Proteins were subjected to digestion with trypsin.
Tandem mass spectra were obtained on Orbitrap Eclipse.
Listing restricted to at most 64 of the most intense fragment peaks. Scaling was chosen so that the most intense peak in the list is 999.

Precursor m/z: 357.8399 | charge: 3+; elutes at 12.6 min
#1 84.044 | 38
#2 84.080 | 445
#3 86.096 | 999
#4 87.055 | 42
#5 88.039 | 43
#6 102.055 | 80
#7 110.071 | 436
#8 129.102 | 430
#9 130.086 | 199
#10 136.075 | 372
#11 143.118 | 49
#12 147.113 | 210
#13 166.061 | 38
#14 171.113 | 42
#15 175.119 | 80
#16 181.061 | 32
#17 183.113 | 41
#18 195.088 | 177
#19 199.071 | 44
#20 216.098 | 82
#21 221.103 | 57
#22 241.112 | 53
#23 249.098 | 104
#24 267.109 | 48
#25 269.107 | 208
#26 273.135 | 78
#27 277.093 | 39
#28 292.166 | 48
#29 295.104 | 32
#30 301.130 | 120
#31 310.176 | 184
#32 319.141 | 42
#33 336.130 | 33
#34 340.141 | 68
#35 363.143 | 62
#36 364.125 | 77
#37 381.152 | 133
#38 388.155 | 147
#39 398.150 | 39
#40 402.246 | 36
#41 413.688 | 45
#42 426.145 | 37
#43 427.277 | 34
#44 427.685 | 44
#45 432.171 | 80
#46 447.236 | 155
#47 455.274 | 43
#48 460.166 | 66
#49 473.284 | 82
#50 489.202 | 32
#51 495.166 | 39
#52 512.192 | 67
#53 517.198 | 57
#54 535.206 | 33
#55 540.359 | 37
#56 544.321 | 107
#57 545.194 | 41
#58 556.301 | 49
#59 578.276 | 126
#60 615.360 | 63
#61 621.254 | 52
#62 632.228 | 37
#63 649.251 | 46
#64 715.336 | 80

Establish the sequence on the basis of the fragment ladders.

Taking the precursor at m/z 357.8399 with its charge of 3+, we get a neutral mass of 1070.498 Da.

y series | from C-terminus | start H2O + H+ (19.018):
y1 147.113: +128.095 = K
y2 310.176: +163.063 = Y
y3 447.236: +137.060 = H
y4 578.276: +131.040 = M
y5 715.336: +137.060 = H
Delta mass, final y ion to intact peptide (MH+): 356.17 = a gap (residues unknown)

These steps get as far as (356.17 Da)HMHYK, leaving the gaps open.

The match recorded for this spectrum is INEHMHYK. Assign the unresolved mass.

- INE: calculated 356.170, observed 356.17
The whole peptide comes to 1070.497 Da, against 1070.498 measured.

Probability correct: 0.99
Labelled peaks: 147.113 [y1+] | 310.176 [y2+] | 447.236 [y3+] | 578.276 [y4+] | 715.336 [y5+] | 129.102 [y1-H2O+] | 130.086 [y1-NH3+] | 292.166 [y2-H2O+] | 413.688 [y6-H2O++] | 241.112 [internal HM-CO] | 249.098 [internal EH-H2O] | 267.109 [internal EH] | 269.107 [internal HM] | 273.135 [internal HY-CO] | 301.130 [internal HY] | 363.143 [internal NEH-H2O] | 381.152 [internal NEH] | 398.150 [internal EHM] | 432.171 [internal MHY] | 512.192 [internal NEHM] | 535.206 [internal EHMH] | 84.044 [imm. E-H2O] | 84.080 [imm. K-NH3] | 86.096 [imm. L/I] | 87.055 [imm. N] | 102.055 [imm. E] | 110.071 [imm. H] | 136.075 [imm. Y]